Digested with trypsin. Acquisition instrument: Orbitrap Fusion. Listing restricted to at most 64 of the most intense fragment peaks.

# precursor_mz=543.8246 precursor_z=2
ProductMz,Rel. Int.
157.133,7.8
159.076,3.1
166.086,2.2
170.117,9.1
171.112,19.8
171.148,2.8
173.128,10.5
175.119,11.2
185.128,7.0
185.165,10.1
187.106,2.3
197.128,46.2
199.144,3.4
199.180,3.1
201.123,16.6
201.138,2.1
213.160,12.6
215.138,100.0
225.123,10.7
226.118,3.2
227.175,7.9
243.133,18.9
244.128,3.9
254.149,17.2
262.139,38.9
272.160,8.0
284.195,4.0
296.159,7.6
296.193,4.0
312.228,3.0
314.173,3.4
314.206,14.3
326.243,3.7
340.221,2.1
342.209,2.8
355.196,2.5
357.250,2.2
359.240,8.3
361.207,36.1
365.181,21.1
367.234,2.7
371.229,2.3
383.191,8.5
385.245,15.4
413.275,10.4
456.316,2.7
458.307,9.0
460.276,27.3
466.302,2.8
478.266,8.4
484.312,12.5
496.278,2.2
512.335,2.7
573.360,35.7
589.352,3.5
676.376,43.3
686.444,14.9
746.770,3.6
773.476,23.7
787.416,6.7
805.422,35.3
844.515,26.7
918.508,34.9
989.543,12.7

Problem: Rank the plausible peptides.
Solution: EIASLLVVDK
Certainty: confident

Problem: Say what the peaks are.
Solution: y2 at 262.139; y3 at 361.207; y4 at 460.276; y5 at 573.360; y6 at 686.444; y7 at 773.476; y8 at 844.515; b2 at 243.133; b3 at 314.173; y2-H2O at 244.128; b2-H2O at 225.123; b3-H2O at 296.159; b4-H2O at 383.191; b5-H2O at 496.278; a2 at 215.138; int IA-CO at 157.133; int AS at 159.076; int VV-CO at 171.148; int SL-CO at 173.128; int IA at 185.128; int LV-CO at 185.165; int VV at 199.144; int LL-CO at 199.180; int SL at 201.123; int LV at 213.160; int LL at 227.175; int IAS-H2O at 254.149; int IAS at 272.160; int LVV at 312.228; int SLL at 314.206; int LLV at 326.243; int IASL at 385.245; int SLLV at 413.275
Likely also present: VALESMVLAR [z=2] - b2 at 171.112; y1 at 175.119; b3 at 284.195; y3 at 359.240; y4 at 458.307; y5 at 589.352; y6 at 676.376; y7 at 805.422; y8 at 918.508; y9 at 989.543